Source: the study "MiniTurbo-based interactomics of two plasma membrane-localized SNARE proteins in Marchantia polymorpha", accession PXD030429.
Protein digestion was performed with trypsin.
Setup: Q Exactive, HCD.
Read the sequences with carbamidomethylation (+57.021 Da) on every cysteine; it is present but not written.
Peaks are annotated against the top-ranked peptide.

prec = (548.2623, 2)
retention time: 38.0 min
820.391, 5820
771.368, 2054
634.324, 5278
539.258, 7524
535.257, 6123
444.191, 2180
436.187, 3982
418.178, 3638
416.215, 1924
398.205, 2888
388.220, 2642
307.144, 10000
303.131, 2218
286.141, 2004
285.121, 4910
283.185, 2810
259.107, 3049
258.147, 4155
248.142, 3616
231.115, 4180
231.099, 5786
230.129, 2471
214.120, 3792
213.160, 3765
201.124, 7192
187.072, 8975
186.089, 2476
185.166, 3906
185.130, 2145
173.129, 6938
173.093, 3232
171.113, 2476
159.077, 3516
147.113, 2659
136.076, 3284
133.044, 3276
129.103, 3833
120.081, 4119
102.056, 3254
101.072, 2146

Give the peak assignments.
307.144 = y2, 539.258 = p-H2O^2, 535.257 = y4, 820.391 = y7, 634.324 = y5, 120.081 = immonium F, 436.187 = y3, 129.103 = y1-H2O, 418.178 = y3-H2O, 248.142 = a2, 133.044 = immonium C(cam), 102.056 = immonium E, 259.107 = b2-NH3, 147.113 = y1, 444.191 = b4-H2O, 101.072 = a1, 771.368 = b7-H2O, 286.141 = int(GEV)

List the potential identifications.
QFGEVVECK
Confidence: near certain
Close rivals: n/a

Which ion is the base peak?
You are looking at y2 at m/z 307.144, which corresponds to the last 2 residues (CK), charge 1+.